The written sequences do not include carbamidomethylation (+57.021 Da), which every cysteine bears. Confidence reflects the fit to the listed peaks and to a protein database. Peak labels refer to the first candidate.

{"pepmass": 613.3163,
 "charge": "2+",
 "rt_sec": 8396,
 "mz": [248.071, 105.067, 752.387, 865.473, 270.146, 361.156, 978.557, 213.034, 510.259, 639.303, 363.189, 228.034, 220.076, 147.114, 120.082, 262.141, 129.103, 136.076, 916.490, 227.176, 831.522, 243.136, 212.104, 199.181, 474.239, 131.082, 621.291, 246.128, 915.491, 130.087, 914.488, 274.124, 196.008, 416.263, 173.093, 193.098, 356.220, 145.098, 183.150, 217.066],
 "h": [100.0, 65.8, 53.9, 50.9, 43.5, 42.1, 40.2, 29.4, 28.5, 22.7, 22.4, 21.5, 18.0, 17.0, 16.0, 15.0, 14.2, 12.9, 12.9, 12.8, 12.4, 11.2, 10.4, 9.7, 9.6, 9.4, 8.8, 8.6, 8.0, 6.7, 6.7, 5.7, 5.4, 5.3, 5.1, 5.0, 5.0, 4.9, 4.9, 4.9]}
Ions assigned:
147.11,y1 +K
262.14,y2 +D
363.19,y3 +T
510.26,y4 +F
639.30,y5 +Q(+0.98)
752.39,y6 +L
865.47,y7 +L
978.56,y8 +L
248.07,b2 +SC
361.16,b3 +L
474.24,b4 +L
129.10,y1-H2O
130.09,y1-NH3
621.29,y5-H2O
220.08,a2
199.18,int. LL-CO
227.18,int. LL
243.14,int. LQ(+0.98)
246.13,int. CL-CO
274.12,int. CL
356.22,int. LLQ(+0.98)
120.08,F immonium
ID: SCLLLQ(+0.98)FTDK (confident)
Observed mass: 1224.618 Da

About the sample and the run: Sampled organism(s): Homo sapiens. Proteomic profiling of purified human hepatocytes and the HepG2 hepatoma cell line. Runs appear to include lysate (L) and trypsin-digest (T) preparations across several sample batches. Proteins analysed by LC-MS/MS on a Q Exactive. Experimental condition: method: Q Exactive, LC-MS/MS. Peptides were generated by digestion with trypsin. Fragmentation type: HCD.